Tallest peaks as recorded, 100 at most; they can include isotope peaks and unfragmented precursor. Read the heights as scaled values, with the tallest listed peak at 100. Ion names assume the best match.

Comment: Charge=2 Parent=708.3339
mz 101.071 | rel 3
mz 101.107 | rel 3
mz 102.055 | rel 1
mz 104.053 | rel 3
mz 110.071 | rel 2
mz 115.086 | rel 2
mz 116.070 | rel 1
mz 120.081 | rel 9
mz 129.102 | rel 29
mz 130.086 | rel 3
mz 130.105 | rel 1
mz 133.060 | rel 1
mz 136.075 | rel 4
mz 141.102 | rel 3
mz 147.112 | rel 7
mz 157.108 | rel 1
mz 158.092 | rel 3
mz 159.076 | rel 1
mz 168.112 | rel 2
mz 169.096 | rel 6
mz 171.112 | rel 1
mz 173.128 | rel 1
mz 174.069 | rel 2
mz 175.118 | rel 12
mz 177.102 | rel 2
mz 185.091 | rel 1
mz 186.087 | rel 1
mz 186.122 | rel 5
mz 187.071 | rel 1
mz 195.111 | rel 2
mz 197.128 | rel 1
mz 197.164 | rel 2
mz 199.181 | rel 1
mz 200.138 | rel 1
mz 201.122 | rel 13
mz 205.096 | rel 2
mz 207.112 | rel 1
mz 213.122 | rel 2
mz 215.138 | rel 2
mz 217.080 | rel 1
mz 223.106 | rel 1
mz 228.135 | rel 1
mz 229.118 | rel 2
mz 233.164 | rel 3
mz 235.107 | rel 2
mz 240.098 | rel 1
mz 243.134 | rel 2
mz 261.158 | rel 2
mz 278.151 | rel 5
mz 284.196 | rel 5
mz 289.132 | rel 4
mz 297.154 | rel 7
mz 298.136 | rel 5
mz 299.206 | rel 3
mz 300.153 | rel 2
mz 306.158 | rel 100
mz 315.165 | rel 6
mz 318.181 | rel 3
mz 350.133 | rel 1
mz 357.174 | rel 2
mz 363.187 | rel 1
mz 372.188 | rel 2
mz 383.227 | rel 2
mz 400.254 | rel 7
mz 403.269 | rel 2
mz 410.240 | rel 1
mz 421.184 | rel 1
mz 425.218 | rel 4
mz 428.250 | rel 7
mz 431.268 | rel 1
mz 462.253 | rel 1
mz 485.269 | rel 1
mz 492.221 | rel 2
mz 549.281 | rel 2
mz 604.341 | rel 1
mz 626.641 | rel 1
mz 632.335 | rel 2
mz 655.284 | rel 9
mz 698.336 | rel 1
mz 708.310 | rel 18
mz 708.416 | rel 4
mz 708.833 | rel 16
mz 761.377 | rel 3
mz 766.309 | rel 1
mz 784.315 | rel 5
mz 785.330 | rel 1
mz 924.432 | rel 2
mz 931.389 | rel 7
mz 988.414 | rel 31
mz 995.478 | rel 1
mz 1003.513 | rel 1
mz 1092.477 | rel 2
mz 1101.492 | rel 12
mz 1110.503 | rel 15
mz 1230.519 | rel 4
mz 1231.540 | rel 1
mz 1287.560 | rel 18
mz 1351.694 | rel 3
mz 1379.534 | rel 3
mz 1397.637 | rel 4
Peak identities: 306.158 y2+, 988.414 y8+, 1287.560 y11+, 1110.503 b10+, 1101.492 y9+, 175.118 y1+, 120.081 imm F, 655.284 y5+, 931.389 y7+, 297.154 b3-H2O+, 428.250 b4+, 400.254 a4+, 315.165 b3+, 169.096 b2-NH3+, 784.315 y6+, 186.122 b2+, 298.136 b3-NH3+, 289.132 y2-NH3+, 136.075 imm Y, 158.092 y1-NH3+, 101.107 a1+, 761.377 b7+, 318.181 internal-LGF, 104.053 imm M, 168.112 b2-H2O+, 632.335 b6+, 1092.477 b10-H2O+, 492.221 y4+, 215.138 internal-EL-CO, 177.102 internal-GF-CO, 300.153 internal-GEL, 357.174 internal-GELG, 243.134 internal-EL, 235.107 internal-YA, 924.432 b8+, 205.096 internal-GF, 372.188 b7-H2O++, 187.071 internal-GE, 350.133 internal-YAD, 604.341 a6+, 485.269 b5+, 171.112 internal-LG, 207.112 internal-YA-CO, 159.076 internal-GE-CO, 410.240 b4-H2O+, 102.055 imm E, 766.309 y6-H2O+, 995.478 b9+, 421.184 y3+, 157.108 y1-H2O+
Possible sequences:
- KGELGFEYADMR: 99%
Modified residues: none; Theoretical neutral mass: 1414.6551 Da; Precursor mass error: -1.3 ppm; Share of listed intensity explained: 66%; Measured neutral mass: 1414.653 Da; Order not shown by the fragments: none

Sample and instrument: Proteins were digested with trypsin. Which instrument? Q Exactive. Note that fragments of known charge are reported as if singly charged.